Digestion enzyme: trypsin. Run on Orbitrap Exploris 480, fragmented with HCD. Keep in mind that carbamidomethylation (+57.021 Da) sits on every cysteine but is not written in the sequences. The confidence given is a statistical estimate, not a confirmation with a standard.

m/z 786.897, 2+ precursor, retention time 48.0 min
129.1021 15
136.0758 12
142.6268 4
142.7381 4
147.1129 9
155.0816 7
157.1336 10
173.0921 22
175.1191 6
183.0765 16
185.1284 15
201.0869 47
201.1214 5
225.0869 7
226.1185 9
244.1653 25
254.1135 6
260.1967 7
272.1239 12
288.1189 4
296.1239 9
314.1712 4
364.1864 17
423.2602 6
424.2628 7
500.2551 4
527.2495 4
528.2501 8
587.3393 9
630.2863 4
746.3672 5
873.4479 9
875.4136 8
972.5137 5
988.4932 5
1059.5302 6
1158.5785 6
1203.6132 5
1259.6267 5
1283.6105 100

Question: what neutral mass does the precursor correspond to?
Result 1571.779 Da; calc: (m/z − 1.00728) × 2.

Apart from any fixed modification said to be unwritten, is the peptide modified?
No reportable modification.

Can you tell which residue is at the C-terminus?
Lysine, K.

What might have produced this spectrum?
IAETGEVGDNPFVPK [99%]

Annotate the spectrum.
y1-H2O at 129.1021, y1 at 147.1129, a2 at 157.1336, b2 at 185.1284, y2 at 244.1653, b3 at 314.1712, y8 at 873.4479, y9 at 972.5137, y11 at 1158.5785, y12 at 1259.6267

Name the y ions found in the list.
y1, y2, y8, y9, y11 and y12.

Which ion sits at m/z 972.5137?
m/z: 972.5137 | Ion: y9 | Description: the last 9 residues (VGDNPFVPK), charge 1+